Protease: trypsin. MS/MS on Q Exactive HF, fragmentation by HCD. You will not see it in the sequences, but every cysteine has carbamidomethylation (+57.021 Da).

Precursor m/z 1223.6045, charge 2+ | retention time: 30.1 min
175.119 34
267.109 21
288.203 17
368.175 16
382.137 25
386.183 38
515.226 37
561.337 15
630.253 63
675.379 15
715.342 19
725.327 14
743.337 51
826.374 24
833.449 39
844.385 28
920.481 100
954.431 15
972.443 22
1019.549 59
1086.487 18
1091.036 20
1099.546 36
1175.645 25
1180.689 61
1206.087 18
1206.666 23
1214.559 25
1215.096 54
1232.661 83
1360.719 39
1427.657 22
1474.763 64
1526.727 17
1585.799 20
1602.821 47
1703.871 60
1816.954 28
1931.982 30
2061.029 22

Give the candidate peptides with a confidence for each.
FTHEDLTQNQGGVVSGTNSSVLR, probability 99%

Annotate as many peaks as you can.
175.12  y1
267.11  internal HE
288.20  y2
368.18  b3-H2O
382.14  internal HED
386.18  b3
515.23  b4
561.34  y5
630.25  b5
675.38  y6
715.34  a6
725.33  b6-H2O
743.34  b6
826.37  b7-H2O
833.45  y8
844.39  b7
920.48  y9
954.43  b8-H2O
972.44  b8
1019.55  y10
1086.49  b9
1091.04  y21-NH3²⁺
1099.55  y21²⁺
1175.65  y12
1215.10  prec-NH3²⁺
1232.66  y13
1360.72  y14
1427.66  b13
1474.76  y15
1526.73  b14
1585.80  y16-NH3
1602.82  y16
1703.87  y17
1816.95  y18
1931.98  y19
2061.03  y20

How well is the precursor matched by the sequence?
We calculate m/z 1223.6015, so the error is +2.5 ppm.